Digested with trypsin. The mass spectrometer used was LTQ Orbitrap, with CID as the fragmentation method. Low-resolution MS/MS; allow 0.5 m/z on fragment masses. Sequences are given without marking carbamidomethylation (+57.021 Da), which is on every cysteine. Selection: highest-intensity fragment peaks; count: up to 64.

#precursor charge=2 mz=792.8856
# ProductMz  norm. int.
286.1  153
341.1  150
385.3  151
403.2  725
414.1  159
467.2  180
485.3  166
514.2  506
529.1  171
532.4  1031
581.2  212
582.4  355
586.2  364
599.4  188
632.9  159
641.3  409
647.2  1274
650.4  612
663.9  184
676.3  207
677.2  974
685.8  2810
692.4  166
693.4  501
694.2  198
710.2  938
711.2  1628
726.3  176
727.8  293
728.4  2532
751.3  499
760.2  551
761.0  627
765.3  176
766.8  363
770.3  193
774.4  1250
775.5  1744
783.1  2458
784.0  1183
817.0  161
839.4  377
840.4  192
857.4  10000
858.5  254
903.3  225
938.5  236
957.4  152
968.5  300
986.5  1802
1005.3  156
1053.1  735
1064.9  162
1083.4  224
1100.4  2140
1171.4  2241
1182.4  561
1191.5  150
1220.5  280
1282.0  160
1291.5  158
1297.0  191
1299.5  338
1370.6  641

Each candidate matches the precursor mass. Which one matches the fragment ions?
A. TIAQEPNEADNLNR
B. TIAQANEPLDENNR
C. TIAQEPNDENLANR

B fits best. b and y ions that find a matching peak: 9 for A, 22 for B and 9 for C.

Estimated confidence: 0.99
Labelled peaks: y3 at 403.2 | y4 at 532.4 | y5 at 647.2 | y6 at 760.2 | y7 at 857.4 | y8 at 986.5 | y9 at 1100.4 | y10 at 1171.4 | y10++ at 586.2 | y11 at 1299.5 | y11++ at 650.4 | y12 at 1370.6 | y12++ at 685.8 | b7 at 728.4 | b9 at 938.5 | b11 at 1182.4 | y4-H2O at 514.2 | y7-H2O at 839.4 | y8-H2O at 968.5 | y9-NH3 at 1083.4 | y11-H2O++ at 641.3 | b6-H2O at 581.2 | b6-NH3 at 582.4 | b7-H2O at 710.2 | b7-NH3 at 711.2 | y7 isotope at 858.5